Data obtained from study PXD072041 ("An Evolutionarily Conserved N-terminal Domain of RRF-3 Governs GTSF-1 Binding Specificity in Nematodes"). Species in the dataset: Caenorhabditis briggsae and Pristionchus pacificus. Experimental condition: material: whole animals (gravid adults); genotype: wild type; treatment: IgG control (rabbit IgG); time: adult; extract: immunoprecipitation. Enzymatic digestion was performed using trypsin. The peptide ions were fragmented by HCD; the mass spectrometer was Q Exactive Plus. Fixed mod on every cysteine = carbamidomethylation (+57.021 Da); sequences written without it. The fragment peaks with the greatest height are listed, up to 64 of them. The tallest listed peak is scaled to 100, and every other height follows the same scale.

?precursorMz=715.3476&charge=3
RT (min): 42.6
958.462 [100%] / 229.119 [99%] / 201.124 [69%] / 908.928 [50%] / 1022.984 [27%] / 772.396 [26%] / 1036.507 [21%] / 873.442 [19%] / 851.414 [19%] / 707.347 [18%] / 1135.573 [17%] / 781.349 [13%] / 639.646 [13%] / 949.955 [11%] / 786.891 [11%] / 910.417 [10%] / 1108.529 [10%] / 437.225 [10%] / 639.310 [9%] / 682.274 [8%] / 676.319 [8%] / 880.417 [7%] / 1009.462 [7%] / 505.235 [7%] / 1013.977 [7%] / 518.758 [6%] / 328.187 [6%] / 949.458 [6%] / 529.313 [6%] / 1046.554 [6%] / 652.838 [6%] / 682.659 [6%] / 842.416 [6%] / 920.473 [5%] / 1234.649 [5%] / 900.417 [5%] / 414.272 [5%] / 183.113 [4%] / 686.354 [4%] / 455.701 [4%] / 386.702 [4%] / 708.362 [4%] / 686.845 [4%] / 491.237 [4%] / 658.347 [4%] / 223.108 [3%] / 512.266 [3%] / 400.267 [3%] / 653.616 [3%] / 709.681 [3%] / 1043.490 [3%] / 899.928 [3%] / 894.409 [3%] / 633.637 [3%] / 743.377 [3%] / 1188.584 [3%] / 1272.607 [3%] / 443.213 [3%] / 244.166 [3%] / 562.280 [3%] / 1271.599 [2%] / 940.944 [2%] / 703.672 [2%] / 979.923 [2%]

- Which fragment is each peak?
  201.124 [a2], 229.119 [b2], 244.166 [y2], 328.187 [b3], 386.702 [y7^2], 400.267 [y3], 437.225 [y8^2], 443.213 [b4], 455.701 [b8^2], 505.235 [b9^2], 518.758 [y9^2], 529.313 [y4], 639.310 [y17^3], 639.646 [y17^3 13C], 658.347 [y5], 686.354 [y12^2], 743.377 [y13^2], 772.396 [y7], 786.891 [y14^2], 842.416 [y15-H2O^2], 851.414 [y15^2], 873.442 [y8], 899.928 [y16-H2O^2], 900.417 [y16-NH3^2], 908.928 [y16^2], 949.458 [y17-H2O^2], 949.955 [y17-NH3^2], 958.462 [y17^2], 1009.462 [b9], 1013.977 [y18-H2O^2], 1022.984 [y18^2], 1036.507 [y9], 1108.529 [b10], 1135.573 [y10], 1234.649 [y11], 1271.599 [b11], 1272.607 [b11 13C]

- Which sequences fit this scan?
  #1 VEVDESNHVVYTGGEERPK (prob. 99%)